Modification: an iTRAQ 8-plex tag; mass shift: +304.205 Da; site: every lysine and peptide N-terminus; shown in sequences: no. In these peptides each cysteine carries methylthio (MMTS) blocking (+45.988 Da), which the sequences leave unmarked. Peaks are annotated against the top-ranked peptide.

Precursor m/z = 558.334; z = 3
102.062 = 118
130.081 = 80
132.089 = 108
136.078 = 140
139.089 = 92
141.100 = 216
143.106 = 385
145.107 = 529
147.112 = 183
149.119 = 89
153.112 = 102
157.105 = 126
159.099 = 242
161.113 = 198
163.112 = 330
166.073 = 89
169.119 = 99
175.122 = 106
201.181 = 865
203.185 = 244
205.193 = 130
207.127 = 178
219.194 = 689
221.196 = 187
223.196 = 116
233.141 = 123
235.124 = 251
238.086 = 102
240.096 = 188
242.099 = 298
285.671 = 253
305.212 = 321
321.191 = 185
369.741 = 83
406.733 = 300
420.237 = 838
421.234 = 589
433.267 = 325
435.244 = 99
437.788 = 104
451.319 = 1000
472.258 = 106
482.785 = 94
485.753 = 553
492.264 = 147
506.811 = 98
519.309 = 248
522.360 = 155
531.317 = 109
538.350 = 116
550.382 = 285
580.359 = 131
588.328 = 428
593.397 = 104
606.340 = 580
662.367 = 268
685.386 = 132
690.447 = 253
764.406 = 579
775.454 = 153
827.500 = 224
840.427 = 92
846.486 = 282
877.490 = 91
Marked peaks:
- 451.319: y1 +K
- 522.360: y2 +A
- 593.397: y3 +A
- 690.447: y4 +P
- 827.500: y5 +H
- 662.367: b3 +ELD
- 775.454: b4 +I
- 846.486: b5 +A
- 305.212: tag ion
Candidate: ELDIAHPAAK
Estimated confidence: near certain, 99%
PTMs: only the fixed ones; Neutral mass: 1671.980 Da; Order not fixed by the main ion series: E1-D3

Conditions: Organisms in this study: Lupinus albus and Lupinus mutabilis. Recorded for this sample: material: embryonic axes; time: 96 h in vitro culture; medium: Heller medium. The protein sample was treated with trypsin for digestion. MS instrument: Q Exactive.